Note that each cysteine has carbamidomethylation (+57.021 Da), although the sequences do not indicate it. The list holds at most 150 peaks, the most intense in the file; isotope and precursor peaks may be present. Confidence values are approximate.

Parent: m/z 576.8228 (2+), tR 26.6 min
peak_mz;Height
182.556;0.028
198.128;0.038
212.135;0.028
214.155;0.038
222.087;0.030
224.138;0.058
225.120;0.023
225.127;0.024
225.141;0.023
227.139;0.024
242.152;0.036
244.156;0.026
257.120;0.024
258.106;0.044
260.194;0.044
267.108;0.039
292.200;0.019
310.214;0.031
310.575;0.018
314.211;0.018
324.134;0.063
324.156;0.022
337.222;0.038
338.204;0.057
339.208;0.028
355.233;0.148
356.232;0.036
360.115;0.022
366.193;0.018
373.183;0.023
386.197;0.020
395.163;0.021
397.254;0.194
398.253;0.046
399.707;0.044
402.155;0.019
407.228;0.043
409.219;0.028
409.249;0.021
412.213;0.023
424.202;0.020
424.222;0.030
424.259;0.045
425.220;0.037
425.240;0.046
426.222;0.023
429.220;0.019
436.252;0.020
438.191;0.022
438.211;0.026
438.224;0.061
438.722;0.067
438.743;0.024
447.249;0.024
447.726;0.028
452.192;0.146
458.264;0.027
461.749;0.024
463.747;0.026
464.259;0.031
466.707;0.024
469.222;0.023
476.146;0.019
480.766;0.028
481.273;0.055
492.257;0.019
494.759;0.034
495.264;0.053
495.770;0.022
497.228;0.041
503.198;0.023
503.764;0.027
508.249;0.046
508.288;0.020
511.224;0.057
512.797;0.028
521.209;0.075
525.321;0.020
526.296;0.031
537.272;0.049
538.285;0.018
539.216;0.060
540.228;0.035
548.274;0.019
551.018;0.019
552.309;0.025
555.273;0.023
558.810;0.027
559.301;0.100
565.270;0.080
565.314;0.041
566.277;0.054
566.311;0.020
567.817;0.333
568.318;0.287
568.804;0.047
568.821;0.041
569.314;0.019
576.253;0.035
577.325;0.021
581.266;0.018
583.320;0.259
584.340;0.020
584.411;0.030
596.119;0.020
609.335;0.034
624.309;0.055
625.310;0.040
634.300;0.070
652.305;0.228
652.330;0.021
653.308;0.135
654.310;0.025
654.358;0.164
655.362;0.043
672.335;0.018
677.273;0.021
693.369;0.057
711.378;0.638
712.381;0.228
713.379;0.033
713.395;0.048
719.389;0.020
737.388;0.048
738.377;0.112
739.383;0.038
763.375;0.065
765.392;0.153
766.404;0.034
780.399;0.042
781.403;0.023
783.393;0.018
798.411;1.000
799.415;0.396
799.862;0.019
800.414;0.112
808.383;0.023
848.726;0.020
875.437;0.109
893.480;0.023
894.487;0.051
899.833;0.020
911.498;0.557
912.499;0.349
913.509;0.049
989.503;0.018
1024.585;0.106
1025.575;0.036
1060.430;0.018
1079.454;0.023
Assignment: QLLSGAGEHLK, probability 99%
PTMs: none
Chemical formula: C50H85N15O16
Error: +1.0 ppm
Matched intensity: 65%
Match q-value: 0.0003
Protein's organism: Homo sapiens
Order not shown by the fragments: none
Assignments: 260.194 = y2, 397.254 = y3, 526.296 = y4, 583.320 = y5, 654.358 = y6, 711.378 = y7, 798.411 = y8, 399.707 = y8++, 911.498 = y9, 1024.585 = y10, 512.797 = y10++, 242.152 = b2, 355.233 = b3, 503.764 = b10++, 508.288 = y4-H2O, 565.314 = y5-H2O, 693.369 = y7-H2O, 780.399 = y8-H2O, 893.480 = y9-H2O, 447.249 = y9-H2O++, 224.138 = b2-H2O, 225.120 = b2-NH3, 337.222 = b3-H2O, 338.204 = b3-NH3, 424.259 = b4-H2O, 425.240 = b4-NH3, 481.273 = b5-H2O, 552.309 = b6-H2O, 609.335 = b7-H2O, 738.377 = b8-H2O, 875.437 = b9-H2O, 438.224 = b9-H2O++, 438.722 = b9-NH3++, 989.503 = b10-NH3, 494.759 = b10-H2O++, 495.264 = b10-NH3++, 214.155 = a2, 567.817 = prec-H2O++, 258.106 = int AGE, 267.108 = int EH, 225.141 = b2-H2O isotope, 339.208 = b3-NH3 isotope, 495.770 = b10-NH3++ isotope, 568.318 = prec-H2O++ isotope, 568.821 = prec-H2O++ 2nd isotope, 655.362 = y6 isotope, 712.381 = y7 isotope, 713.379 = y7 2nd isotope, 739.383 = b8-H2O isotope, 781.403 = y8-H2O isotope, 799.415 = y8 isotope, 800.414 = y8 2nd isotope, 912.499 = y9 isotope, 913.509 = y9 2nd isotope

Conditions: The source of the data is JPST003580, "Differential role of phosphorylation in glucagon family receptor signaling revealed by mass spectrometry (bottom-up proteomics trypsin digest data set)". The biological material was derived from Homo sapiens. enzyme=trypsin.